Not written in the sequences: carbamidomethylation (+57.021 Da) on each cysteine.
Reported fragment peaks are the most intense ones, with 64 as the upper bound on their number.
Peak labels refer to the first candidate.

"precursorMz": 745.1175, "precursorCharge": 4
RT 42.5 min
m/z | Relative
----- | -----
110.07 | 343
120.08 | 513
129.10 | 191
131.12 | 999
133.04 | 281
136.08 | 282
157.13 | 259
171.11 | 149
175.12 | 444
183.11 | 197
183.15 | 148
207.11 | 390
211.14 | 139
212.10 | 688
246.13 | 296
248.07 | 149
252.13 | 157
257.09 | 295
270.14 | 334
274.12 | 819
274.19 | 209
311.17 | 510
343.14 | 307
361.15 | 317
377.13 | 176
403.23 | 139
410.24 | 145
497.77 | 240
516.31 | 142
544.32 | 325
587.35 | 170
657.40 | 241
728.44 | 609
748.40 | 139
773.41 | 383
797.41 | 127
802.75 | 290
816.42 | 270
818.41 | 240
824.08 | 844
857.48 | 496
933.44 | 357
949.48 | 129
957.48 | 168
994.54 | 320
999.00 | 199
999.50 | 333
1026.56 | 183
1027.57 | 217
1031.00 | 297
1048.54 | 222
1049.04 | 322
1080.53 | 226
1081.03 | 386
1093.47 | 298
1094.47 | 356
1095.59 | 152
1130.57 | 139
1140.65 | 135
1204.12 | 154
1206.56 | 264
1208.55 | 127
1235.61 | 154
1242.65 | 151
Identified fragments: imm. H 110.07, imm. F 120.08, imm. C(cam) 133.04, y1 175.12, a2 246.13, b2 274.12, int(PNV) 311.17, b3-H2O 343.14, b3 361.15, int(PNVV) 410.24, y9²⁺ 497.77, y5 544.32, y6 657.40, y7 728.44, y22³⁺ 824.08, y8 857.48, y17²⁺ 957.48, y9 994.54, y18-CH4SO²⁺ 999.00, y18-CH4SO²⁺ 13C 999.50, y18²⁺ 1031.00, y19-CH4SO²⁺ 1048.54, y19-CH4SO²⁺ 13C 1049.04, y19²⁺ 1080.53, y19²⁺ 13C 1081.03, y10 1095.59, b21-H2O²⁺ 1208.55, y22²⁺ 1235.61, y11 1242.65
Rank 1: LCSFPNVVM[Oxidation]TSHQAFFTHEALGQIAR
Confidence: secure
Modifications: oxidation on M9; Molecular formula: C132H201N37O38S2; Explained intensity: 52%; Bond coverage: 14 of 25

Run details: Sample details: organism: Homo sapiens; material: ancient dental calculus; protein fraction: insoluble (GuHCl). The peptides result from digestion with trypsin.